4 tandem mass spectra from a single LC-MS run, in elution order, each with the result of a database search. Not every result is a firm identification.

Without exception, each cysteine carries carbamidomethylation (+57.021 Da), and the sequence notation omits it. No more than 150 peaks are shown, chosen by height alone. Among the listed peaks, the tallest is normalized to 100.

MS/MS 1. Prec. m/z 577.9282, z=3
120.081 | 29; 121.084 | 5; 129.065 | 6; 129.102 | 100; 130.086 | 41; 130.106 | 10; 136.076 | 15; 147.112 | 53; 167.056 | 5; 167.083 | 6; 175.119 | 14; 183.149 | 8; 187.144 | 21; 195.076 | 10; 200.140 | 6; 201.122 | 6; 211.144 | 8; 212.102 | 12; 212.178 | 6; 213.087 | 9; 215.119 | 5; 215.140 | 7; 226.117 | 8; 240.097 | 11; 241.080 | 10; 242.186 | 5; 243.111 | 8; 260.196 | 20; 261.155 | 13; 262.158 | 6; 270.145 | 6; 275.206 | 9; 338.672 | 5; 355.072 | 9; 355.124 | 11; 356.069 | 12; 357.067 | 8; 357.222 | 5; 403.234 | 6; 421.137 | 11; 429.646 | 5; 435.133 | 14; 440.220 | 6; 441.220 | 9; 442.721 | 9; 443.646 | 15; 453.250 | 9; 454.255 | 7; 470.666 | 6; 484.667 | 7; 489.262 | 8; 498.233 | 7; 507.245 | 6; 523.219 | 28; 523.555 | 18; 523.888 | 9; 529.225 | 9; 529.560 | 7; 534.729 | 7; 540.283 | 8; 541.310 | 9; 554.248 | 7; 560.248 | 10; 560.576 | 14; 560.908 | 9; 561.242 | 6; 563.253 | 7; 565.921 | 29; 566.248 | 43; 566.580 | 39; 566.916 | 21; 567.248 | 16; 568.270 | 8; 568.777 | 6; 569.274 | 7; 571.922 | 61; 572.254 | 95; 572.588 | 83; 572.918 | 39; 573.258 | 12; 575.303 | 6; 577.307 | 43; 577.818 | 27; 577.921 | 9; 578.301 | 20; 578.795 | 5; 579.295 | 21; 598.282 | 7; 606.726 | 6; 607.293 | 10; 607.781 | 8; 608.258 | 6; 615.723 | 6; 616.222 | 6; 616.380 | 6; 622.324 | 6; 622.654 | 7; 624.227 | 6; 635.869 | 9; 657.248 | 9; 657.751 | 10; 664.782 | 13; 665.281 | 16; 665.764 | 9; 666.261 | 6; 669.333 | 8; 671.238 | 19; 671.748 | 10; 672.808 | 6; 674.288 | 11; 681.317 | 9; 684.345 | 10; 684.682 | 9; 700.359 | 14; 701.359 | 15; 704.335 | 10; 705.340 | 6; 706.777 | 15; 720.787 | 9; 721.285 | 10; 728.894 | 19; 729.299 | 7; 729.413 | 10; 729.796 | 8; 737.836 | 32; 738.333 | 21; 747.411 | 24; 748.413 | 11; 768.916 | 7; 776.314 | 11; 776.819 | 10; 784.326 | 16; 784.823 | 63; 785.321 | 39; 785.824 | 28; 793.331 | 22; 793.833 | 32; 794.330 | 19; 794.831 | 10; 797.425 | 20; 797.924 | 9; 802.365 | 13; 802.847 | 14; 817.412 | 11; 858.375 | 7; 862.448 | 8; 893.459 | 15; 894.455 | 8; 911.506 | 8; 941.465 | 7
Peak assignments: 147.11 = y1 +K, 275.21 = y2 +K, 616.38 = y5 +NQV, 747.41 = y6 +M, 507.25 = y8^2+ +E[+37.9469]V, 607.29 = y10^2+ +AE, 737.84 = y12^2+ +NF, 802.37 = y13^2+ +E, 793.33 = b13^2+, 129.10 = y1-H2O, 130.09 = y1-NH3, 498.23 = y8-H2O^2+, 563.25 = y9-NH3^2+, 598.28 = y10-H2O^2+, 793.83 = y13-NH3^2+, 240.10 = b2-H2O, 241.08 = b2-NH3, 355.12 = b3-NH3, 784.33 = b13-H2O^2+, 784.82 = b13-NH3^2+, 571.92 = parent-H2O^3+, 572.25 = parent-NH3^3+, 120.08 = Imm-F, 121.08 = Imm-F isotope, 130.11 = y1-H2O isotope, 572.59 = parent-NH3^3+ isotope, 572.92 = parent-NH3^3+ 2nd isotope, 573.26 = parent-NH3^3+ 3rd isotope, 738.33 = y12^2+ isotope, 748.41 = y6 isotope, 785.32 = b13-NH3^2+ isotope, 785.82 = b13-NH3^2+ 2nd isotope, 794.33 = y13-NH3^2+ isotope, 794.83 = y13-NH3^2+ 2nd isotope
Peptide: QENFAEEVMNQVKK, carrying a calcium ion in place of two protons (+37.947 Da) at an undetermined site
Estimated probability: 90%
Source protein: Elongation factor Ts (tsf, A0ABM5LWE4)
Measured neutral mass: 1730.763 Da

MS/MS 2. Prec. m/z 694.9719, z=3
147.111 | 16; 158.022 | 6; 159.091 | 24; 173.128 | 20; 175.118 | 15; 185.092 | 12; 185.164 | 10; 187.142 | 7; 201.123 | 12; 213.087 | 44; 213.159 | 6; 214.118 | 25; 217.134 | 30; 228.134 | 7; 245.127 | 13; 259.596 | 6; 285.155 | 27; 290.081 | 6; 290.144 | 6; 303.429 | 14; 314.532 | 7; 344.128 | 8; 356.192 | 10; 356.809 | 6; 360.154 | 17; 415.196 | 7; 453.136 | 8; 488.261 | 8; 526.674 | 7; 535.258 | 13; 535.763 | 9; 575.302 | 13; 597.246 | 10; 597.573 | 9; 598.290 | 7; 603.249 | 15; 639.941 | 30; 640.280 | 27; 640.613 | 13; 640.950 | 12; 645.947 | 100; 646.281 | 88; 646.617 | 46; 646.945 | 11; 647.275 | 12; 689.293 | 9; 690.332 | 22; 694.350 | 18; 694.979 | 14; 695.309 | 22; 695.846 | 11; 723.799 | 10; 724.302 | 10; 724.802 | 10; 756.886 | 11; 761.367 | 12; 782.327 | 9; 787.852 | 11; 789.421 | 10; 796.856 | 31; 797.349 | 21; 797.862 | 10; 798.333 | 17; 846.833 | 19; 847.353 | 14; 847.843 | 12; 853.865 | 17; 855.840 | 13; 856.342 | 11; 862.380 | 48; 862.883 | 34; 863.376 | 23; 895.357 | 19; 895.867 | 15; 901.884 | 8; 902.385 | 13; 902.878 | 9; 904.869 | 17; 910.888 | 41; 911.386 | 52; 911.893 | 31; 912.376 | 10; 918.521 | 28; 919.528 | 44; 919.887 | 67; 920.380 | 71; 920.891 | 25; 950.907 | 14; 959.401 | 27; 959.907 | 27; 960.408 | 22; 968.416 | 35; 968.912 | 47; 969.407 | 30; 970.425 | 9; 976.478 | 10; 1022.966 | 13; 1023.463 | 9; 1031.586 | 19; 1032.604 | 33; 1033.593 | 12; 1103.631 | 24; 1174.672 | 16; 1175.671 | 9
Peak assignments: 147.11 = y1 +K, 1031.59 = y9, 796.86 = y14^2+, 862.38 = y15^2+ +M, 919.89 = y16^2+ +D, 968.42 = y17^2+ +P, 645.95 = y17^3+, 245.13 = b2 +FP, 360.15 = b3 +D, 968.91 = b17^2+, 787.85 = y14-H2O^2+, 853.87 = y15-NH3^2+, 910.89 = y16-H2O^2+, 911.39 = y16-NH3^2+, 959.40 = y17-H2O^2+, 895.36 = b16-H2O^2+, 217.13 = a2, 689.29 = parent-NH3^3+, 344.13 = int(PDM), 646.28 = y17^3+ isotope, 646.62 = y17^3+ 2nd isotope, 862.88 = y15^2+ isotope, 911.89 = y16-NH3^2+ isotope, 920.38 = y16^2+ isotope, 959.91 = y17-H2O^2+ isotope, 960.41 = y17-H2O^2+ 2nd isotope, 969.41 = b17^2+ isotope
Peptide: FPDMSSAYDKDLSQLAEK with a calcium ion in place of two protons (+37.947 Da); the site is not settled
Estimated probability: 40%
Close rivals: another sequence or form (confidence 60%)
Measured neutral mass: 2081.894 Da

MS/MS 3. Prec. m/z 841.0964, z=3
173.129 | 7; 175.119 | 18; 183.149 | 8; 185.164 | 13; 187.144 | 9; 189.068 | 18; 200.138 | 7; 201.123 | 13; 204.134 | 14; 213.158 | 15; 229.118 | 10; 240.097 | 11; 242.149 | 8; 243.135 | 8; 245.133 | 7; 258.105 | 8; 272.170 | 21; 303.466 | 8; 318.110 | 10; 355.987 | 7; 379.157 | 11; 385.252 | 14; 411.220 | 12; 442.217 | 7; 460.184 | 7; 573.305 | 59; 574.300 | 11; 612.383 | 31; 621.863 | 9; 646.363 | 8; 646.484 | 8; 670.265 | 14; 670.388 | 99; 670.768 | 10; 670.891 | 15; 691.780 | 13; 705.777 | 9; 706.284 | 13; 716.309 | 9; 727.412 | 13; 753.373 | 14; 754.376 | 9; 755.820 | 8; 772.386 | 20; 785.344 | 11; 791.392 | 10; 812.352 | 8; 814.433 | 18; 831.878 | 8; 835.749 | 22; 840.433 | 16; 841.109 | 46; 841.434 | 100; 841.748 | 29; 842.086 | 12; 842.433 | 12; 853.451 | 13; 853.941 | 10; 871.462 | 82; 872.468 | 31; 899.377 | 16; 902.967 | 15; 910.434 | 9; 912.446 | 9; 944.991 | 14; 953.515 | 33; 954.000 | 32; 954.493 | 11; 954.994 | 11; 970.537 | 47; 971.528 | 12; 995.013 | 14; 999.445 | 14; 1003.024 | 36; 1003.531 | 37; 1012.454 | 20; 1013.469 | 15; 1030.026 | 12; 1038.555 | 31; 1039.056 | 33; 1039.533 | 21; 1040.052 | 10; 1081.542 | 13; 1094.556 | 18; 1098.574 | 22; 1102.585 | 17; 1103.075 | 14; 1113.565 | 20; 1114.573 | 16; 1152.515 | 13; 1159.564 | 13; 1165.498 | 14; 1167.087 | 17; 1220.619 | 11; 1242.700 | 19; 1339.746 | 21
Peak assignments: 204.13 = y2 +GK, 853.45 = y15^2+, 902.97 = y16^2+ +V, 953.52 = y17^2+ +T, 1003.02 = y18^2+ +V, 1038.56 = y19^2+ +A, 1102.59 = y20^2+ +Q, 1167.09 = y21^2+ +E, 189.07 = b2 +GM, 318.11 = b3 +E, 1159.56 = b21^2+, 944.99 = y17-NH3^2+, 1030.03 = y19-NH3^2+, 1003.53 = y18^2+ isotope, 1039.06 = y19^2+ isotope
Peptide: GMEQAVTVAIQNLQEISKPIEGK and a potassium ion in place of a proton (+37.956 Da), position not fixed by the fragments
Estimated probability: 40%
Close rivals: another sequence or form (confidence 60%)
Measured neutral mass: 2520.267 Da

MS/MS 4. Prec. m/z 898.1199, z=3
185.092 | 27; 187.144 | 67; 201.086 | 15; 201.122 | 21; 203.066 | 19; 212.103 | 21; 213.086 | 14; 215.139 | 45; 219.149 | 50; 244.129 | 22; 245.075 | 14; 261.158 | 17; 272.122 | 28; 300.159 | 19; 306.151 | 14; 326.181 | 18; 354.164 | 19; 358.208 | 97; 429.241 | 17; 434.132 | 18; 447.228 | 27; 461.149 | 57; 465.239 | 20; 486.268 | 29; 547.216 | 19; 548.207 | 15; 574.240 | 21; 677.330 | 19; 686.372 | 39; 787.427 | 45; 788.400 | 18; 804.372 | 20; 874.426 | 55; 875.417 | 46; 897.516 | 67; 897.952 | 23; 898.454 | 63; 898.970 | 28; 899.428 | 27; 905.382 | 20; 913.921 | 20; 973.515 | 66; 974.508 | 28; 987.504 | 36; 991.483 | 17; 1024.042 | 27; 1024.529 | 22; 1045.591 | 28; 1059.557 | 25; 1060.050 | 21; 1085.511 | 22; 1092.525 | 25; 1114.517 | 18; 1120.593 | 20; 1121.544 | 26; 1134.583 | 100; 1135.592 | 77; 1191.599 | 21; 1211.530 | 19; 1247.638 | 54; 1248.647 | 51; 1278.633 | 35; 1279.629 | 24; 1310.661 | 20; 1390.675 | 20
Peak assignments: 261.16 = y2 +NK, 358.21 = y3 +P, 429.24 = y4 +A, 486.27 = y5 +G, 686.37 = y7 +SL, 787.43 = y8 +T, 973.52 = y9 +W, 1120.59 = y10 +F, 1191.60 = y11 +A, 1278.63 = y12 +S, 1024.04 = y19^2+, 1059.56 = y20^2+ +A, 203.07 = b2 +SD, 461.15 = b4 +EE, 574.24 = b5 +I, 244.13 = y2-NH3, 1060.05 = y20^2+ isotope, 1279.63 = y12 isotope
Peptide: SDEEIALEGIDKLSAFWTSLGAPNK as its M+1 isotope
Estimated probability: 99%
Mods: none
Backbone bonds with an ion: 14 of 24
Source protein: YugJ (BATR1942_13530, A0ABN3ZCA4)
Measured neutral mass: 2691.338 Da (M+1 peak)

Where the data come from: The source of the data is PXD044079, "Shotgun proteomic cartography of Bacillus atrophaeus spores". Sample organism: Bacillus atrophaeus ATCC 9372. Experimental condition: strain: ATCC 9372; material: spores; extract: SDS-PAGE single band, trypsin digest. Proteins were subjected to digestion with trypsin. Spectrometer: Q Exactive HF.